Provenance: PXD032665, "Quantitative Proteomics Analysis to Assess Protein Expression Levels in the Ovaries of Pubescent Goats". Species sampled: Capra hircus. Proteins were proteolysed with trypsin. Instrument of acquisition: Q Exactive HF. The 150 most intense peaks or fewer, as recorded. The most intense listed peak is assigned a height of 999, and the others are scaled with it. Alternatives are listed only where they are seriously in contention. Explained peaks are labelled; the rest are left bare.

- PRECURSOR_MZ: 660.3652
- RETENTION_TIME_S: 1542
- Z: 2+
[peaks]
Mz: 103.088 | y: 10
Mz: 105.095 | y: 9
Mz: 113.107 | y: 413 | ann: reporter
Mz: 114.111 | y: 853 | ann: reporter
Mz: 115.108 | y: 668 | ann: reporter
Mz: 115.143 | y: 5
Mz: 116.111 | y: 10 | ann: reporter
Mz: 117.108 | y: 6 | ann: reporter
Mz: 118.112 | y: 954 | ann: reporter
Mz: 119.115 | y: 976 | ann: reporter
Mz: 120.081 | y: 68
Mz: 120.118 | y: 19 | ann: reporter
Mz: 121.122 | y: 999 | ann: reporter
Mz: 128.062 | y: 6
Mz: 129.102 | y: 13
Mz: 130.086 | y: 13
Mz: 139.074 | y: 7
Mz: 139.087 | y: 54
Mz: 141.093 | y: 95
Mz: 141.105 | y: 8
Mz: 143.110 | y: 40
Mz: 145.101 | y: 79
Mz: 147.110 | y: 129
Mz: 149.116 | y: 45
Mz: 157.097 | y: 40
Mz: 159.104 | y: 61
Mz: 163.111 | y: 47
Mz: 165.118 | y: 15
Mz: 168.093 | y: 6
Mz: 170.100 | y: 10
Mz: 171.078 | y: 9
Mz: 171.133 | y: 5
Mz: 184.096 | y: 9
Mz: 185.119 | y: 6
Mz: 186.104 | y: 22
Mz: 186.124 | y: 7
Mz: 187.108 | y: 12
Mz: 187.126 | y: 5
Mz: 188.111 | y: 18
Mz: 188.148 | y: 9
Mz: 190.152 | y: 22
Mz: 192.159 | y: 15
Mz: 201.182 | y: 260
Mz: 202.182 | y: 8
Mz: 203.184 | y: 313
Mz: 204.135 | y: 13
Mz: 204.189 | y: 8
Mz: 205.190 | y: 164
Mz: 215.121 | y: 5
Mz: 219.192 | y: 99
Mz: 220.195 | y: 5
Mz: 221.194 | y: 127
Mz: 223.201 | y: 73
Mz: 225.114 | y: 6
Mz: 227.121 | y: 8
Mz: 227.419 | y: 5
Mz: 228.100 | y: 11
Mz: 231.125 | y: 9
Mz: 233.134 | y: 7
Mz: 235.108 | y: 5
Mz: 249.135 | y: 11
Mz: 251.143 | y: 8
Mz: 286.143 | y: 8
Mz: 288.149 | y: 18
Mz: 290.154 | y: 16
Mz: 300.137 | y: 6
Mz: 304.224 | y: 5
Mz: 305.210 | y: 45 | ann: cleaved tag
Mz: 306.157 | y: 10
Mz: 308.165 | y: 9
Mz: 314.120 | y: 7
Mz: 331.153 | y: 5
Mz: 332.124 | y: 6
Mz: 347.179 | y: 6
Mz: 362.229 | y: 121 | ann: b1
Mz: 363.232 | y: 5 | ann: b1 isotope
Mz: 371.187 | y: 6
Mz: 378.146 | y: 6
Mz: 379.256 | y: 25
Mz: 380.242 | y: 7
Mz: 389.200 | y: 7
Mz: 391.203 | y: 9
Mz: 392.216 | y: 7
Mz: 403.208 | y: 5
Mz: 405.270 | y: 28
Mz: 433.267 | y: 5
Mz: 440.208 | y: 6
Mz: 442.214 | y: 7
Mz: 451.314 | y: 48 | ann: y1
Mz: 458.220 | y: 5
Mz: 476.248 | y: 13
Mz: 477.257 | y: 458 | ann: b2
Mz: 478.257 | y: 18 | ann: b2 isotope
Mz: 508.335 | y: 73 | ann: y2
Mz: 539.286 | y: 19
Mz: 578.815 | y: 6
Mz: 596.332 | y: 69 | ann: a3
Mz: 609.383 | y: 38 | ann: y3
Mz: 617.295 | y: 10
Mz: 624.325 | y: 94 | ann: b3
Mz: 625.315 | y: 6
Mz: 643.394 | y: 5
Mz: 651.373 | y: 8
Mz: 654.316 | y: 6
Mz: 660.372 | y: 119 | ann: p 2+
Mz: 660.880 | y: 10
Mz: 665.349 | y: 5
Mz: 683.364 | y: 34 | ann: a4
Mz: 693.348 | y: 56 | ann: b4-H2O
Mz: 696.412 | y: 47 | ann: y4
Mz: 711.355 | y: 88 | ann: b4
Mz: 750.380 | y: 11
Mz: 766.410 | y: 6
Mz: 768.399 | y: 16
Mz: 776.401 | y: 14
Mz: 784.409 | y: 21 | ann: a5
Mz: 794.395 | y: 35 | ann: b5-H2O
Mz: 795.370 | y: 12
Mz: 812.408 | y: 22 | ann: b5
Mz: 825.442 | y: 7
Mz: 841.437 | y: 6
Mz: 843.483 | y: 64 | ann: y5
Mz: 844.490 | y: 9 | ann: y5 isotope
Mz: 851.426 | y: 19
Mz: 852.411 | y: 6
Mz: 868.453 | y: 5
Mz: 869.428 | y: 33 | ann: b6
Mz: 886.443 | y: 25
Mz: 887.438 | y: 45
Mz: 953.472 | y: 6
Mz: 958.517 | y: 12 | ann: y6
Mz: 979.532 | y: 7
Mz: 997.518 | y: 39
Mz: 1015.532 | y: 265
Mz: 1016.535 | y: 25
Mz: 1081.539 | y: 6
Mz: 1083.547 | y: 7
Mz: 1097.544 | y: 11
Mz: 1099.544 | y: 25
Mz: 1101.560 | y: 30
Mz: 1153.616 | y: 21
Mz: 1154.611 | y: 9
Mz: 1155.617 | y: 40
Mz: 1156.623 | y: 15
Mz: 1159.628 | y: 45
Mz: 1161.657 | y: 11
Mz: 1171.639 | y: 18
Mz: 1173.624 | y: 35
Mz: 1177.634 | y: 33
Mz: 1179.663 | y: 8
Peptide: (+304.21)-GDFSTGK(+304.21), 0.90
Modified residues: an iTRAQ 8-plex tag on the N-terminus and an iTRAQ 8-plex tag on K7
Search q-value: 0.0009
Measured neutral mass: 1318.716 Da